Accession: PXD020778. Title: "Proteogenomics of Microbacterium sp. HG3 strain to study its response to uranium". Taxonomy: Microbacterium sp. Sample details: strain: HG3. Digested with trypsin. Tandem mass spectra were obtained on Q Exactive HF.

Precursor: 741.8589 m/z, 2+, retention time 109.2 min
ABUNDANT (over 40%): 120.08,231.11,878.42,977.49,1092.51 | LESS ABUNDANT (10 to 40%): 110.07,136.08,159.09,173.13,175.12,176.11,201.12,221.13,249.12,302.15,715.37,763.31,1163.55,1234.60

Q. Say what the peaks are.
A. 175.12: y1 +R; 715.37: y5; 878.42: y6 +Y; 977.49: y7 +V; 1092.51: y8 +D; 1163.55: y9 +A; 1234.60: y10 +A; 249.12: b2 +FT; 231.11: b2-H2O; 302.15: b3-H2O; 221.13: a2; 120.08: imm. F; 136.08: imm. Y

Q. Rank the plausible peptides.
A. FTAADVYYFVMR
Estimated confidence: 0.99
Other contenders: none

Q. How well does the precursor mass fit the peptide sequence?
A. That is an error of +1.3 ppm, since the calculated m/z is 741.8579.